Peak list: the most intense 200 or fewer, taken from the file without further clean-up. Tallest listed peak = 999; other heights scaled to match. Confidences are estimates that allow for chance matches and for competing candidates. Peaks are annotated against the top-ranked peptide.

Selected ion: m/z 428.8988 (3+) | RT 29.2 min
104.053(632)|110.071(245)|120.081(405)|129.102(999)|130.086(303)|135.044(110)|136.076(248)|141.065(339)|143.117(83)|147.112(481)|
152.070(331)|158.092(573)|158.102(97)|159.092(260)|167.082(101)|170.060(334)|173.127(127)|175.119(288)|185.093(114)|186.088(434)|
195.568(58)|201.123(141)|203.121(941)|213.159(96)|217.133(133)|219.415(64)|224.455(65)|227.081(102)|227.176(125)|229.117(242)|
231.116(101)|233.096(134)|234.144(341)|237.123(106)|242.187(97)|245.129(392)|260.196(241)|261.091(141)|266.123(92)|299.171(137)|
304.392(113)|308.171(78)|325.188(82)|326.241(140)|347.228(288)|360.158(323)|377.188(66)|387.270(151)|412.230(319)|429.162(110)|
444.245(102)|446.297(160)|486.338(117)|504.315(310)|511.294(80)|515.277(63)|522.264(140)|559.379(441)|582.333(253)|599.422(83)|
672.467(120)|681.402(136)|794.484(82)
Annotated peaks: 147.112 is y1 +K, 412.230 is y3 +HQ, 511.294 is y4 +V, 582.333 is y5 +A, 681.402 is y6 +V, 794.484 is y7 +I, 231.116 is b2 +MV, 360.158 is b3 +E, 129.102 is y1-H2O, 130.086 is y1-NH3, 203.121 is a2, 308.171 is internal AVH, 104.053 is immonium M, 110.071 is immonium H
Proposed peptide: MVEMIVAVHQK
P(correct): 0.99
Modifications: none
Monoisotopic mass: 1283.6730 Da
Intensity explained: 36%
Bond coverage: 8 of 10
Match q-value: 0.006
From protein: Signal recognition particle subunit SRP72 (PCOR1329_LOCUS83346, A0ABN9Y7X1)
Order not shown by the fragments: M1-V2, H9-Q10

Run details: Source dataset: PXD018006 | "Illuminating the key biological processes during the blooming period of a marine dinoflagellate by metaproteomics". Species: Prorocentrum donghaiense. Conditions of this sample: material: cells (field phytoplankton); setting: coastal sea, dinoflagellate bloom area; extract: tryptic peptides, high-pH reversed-phase fraction. Cleavage enzyme: trypsin. The mass spectrometer used was Q Exactive HF, with HCD as the fragmentation method.